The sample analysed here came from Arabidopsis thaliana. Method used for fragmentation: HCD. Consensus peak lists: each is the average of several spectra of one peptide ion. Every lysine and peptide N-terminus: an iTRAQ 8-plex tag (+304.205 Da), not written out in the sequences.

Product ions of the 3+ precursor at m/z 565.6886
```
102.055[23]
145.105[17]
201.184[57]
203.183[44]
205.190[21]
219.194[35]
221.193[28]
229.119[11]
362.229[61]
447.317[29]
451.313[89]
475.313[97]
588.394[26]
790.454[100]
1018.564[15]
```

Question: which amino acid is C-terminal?
Lysine, i.e. K.

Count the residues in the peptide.
Number of residues: 10.

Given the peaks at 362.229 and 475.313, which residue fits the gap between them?
A residue mass of 113.084, that of leucine or isoleucine (L/I), matches the observed gap of 113.084.

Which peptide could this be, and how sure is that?
GILSDVELLK (prob. 99%)

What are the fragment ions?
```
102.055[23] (immonium E)
145.105[17] (unknown)
201.184[57] (unknown)
203.183[44] (unknown)
205.190[21] (unknown)
219.194[35] (unknown)
221.193[28] (unknown)
229.119[11] (internal VE)
362.229[61] (b1)
447.317[29] (a2)
451.313[89] (y1)
475.313[97] (b2)
588.394[26] (b3)
790.454[100] (b5)
1018.564[15] (b7)
```

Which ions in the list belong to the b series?
b1, b2, b3, b5 and b7.

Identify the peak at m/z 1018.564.
The signal at m/z 1018.564 corresponds to b7, namely the first 7 residues (GILSDVE), charge 1+.

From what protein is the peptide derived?
Magnesium-chelatase subunit ChlH, chloroplastic (CHLH, Q9FNB0), residues 866 to 875.

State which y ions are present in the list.
y1.